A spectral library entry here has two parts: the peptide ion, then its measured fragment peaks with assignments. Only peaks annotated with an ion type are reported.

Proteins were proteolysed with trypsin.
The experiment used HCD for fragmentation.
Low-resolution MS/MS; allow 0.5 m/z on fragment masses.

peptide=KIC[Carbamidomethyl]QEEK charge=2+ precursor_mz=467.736
101.12,10000 <a1+>;129.14,2382 <y1-H2O+>;147.18,2932 <y1+>;214.25,8125 <a2+>;242.20,792 <b2+>;258.16,1909 <y2-H2O+ or y4-H2O++>;276.24,832 <y2+>;402.25,1343 <b3+>
533.40,1687 <y4+>;676.46,687 <y5-NH3+>;693.44,3591 <y5+>;694.44,1537 <y5+ isotope>;806.56,843 <y6+>
Probability: 0.95